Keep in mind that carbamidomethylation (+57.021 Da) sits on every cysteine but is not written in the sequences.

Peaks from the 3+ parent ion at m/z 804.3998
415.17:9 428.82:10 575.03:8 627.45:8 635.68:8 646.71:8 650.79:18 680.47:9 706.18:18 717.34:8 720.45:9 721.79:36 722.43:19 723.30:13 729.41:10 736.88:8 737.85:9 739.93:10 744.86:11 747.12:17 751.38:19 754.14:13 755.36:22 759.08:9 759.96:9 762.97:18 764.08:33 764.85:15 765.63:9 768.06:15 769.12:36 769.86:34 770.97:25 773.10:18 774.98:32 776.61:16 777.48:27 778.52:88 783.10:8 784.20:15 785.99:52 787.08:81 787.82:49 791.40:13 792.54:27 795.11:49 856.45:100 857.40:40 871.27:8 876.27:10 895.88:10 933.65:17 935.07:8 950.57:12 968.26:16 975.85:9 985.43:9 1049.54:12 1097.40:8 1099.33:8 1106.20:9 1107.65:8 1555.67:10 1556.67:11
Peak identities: y7 = 856.45, y7(2+) = 428.82, y17(2+) = 968.26, y18(2+) +Y = 1049.54, y19(2+) +L = 1106.20, y19(3+) = 737.85, b6 = 720.45, b7 +A = 791.40, b13(2+) = 721.79, b14 +L = 1555.67, b14(2+) = 778.52, b14-18(2+) or b14-17(2+) = 769.86, y7 M+1 = 857.40, b14 M+1 = 1556.67
Match: VTLYQDAHVNEGDLPDVQLER - 99%
Modified residues: none; Elemental formula: C104H163N29O37; Precursor error: +0.5 ppm; Intensity explained: 31%; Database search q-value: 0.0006; Measured neutral mass: 2410.178 Da; Residues whose order the peaks leave open: V1-T2, Q5-D6, H8-D13, P15-R21

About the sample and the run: Digestion protease: trypsin. Fragmentation was carried out by CID. Low-resolution MS/MS; allow 0.5 m/z on fragment masses.